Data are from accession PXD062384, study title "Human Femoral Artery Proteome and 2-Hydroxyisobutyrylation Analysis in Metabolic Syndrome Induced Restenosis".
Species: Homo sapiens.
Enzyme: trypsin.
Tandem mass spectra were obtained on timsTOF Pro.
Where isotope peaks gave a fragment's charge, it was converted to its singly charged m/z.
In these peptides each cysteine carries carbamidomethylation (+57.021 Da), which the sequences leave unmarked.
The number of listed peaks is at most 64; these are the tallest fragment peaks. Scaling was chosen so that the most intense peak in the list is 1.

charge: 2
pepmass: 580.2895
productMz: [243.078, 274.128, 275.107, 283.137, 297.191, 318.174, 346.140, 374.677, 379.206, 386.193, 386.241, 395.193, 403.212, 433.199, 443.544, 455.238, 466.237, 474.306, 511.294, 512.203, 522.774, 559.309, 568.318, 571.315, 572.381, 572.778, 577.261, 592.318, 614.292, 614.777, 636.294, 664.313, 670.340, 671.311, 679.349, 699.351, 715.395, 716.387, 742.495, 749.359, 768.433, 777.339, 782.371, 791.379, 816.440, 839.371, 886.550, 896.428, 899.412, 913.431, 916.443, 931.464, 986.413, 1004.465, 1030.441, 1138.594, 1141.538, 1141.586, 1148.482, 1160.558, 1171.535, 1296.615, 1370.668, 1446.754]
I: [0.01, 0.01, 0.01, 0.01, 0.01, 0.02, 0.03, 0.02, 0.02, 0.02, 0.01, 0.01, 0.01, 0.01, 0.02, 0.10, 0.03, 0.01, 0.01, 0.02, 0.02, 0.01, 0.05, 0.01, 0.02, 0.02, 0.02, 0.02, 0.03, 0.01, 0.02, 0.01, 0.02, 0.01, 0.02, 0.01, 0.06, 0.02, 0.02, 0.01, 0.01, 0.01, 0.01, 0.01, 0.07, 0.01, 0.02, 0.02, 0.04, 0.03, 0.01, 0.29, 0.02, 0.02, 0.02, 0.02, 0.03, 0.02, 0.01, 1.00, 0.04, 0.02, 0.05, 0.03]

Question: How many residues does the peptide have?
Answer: Residues: 10.

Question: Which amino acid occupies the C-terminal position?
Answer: K, that is, lysine.

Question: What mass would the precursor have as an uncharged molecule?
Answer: 1158.564 Da, i.e. (m/z − 1.00728) × 2.

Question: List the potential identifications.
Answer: DIN[+0.9840]TFIHGNK, high

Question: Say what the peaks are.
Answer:
318.174: y3+
455.238: y4+
568.318: y5+
715.395: y6+
816.440: y7+
931.464: y8+
466.237: y8++
522.774: y9++
899.412: b8+

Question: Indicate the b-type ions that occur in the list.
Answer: b8.

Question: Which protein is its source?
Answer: Angiogenin (ANG, P03950), residues 65 to 74.

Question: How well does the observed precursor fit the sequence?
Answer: That is an error of -2.1 ppm, since the calculated m/z is 580.2907.

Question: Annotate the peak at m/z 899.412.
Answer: The m/z 899.412 peak is b8+, meaning the first 8 residues (DINTFIHG), charge 1+.